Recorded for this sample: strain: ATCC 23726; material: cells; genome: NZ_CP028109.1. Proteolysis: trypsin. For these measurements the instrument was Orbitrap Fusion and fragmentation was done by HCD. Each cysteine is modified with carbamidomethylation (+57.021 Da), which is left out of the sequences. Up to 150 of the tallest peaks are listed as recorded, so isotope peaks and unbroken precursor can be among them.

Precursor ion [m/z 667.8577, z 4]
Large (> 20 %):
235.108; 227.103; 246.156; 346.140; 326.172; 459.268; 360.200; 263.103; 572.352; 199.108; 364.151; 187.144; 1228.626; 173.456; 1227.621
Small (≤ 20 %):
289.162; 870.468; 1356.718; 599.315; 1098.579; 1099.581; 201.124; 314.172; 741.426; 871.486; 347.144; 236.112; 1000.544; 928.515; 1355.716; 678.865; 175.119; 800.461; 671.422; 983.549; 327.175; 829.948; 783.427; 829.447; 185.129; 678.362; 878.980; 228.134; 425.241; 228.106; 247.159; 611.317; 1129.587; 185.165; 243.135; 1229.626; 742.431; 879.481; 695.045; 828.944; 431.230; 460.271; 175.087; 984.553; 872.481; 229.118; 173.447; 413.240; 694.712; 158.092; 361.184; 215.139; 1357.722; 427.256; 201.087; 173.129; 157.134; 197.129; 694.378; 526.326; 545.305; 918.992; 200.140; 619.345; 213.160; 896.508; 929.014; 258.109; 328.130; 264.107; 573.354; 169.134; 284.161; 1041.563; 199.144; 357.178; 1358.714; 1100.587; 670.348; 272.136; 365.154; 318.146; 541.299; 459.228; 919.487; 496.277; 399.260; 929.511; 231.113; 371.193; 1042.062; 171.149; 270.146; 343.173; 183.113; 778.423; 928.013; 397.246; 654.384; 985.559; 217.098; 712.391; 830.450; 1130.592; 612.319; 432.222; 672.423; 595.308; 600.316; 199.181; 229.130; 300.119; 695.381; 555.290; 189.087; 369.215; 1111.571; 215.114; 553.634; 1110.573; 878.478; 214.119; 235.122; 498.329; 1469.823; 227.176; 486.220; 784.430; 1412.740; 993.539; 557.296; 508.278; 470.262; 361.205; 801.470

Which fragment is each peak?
[(175.119, "y1 +R"), (289.162, "y3 +GG"), (360.200, "y4 +A"), (459.268, "y5 +V"), (572.352, "y6 +I"), (671.422, "y7 +V"), (800.461, "y8 +E"), (1000.544, "y10 +EA"), (1129.587, "y11 +E"), (1356.718, "y13 +NL"), (678.865, "y13^2+"), (185.129, "b2 +IA"), (314.172, "b3 +E"), (427.256, "b4 +I"), (526.326, "b5 +V"), (654.384, "b6 +Q"), (783.427, "b7 +E"), (896.508, "b8 +I"), (983.549, "b9 +S"), (158.092, "y1-17"), (215.114, "y2-17"), (272.136, "y3-17"), (343.173, "y4-17"), (1111.571, "y11-18"), (670.348, "y13-17^2+"), (157.134, "a2"), (399.260, "a4"), (498.329, "a5"), (228.134, "internal-VAG"), (357.178, "internal-VQE"), (371.193, "internal-QEI"), (413.240, "internal-AEIV"), (470.262, "internal-EIVQ"), (486.220, "internal-NLEE"), (361.205, "y4 isotope"), (460.271, "y5 isotope"), (573.354, "y6 isotope"), (672.423, "y7 isotope"), (784.430, "b7 isotope"), (801.470, "y8 isotope"), (984.553, "b9 isotope"), (985.559, "b9 2nd isotope"), (1130.592, "y11 isotope"), (1357.722, "y13 isotope"), (1358.714, "y13 2nd isotope")]

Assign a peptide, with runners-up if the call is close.
IAEIVQEISETVNLEEAEVIVAGGR
Conf.: 0.99

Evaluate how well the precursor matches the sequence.
Referenced to the computed m/z of 667.8564, the error is +1.9 ppm.

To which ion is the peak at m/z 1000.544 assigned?
m/z 1000.544 = y10; the last 10 residues (EAEVIVAGGR), charge 1+.

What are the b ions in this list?
b2, b3, b4, b5, b6, b7, b8 and b9.